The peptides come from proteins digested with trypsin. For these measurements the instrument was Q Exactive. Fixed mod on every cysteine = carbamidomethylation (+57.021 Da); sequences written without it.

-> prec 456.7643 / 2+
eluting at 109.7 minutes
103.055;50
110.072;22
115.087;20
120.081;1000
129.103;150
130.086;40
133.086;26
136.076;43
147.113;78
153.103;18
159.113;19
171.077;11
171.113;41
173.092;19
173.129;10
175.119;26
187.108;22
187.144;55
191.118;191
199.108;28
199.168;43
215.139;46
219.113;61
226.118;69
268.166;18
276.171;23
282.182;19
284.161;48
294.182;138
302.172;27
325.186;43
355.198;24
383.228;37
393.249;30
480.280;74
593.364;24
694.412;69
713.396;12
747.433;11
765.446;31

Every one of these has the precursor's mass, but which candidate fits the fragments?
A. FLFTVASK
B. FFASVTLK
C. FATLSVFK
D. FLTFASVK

FATLSVFK, option C. Matched b and y ion counts: 3 for A, 3 for B, 9 for C and 3 for D.

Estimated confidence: confident, 99%
Fragment assignments: immonium F 120.08, a2 191.12, y1-H2O 129.10, y2 294.18, y1 147.11, y4 480.28, y6 694.41, b2 219.11, TL-CO internal 187.14, TLS-H2O internal 284.16, TL internal 215.14, y1-NH3 130.09, y7 2+ 383.23, y7 765.45, y3 393.25, TLS internal 302.17, y5 593.36, y2-H2O 276.17, SV internal 187.11, AT internal 173.09, SV-CO internal 159.11, y7-H2O 747.43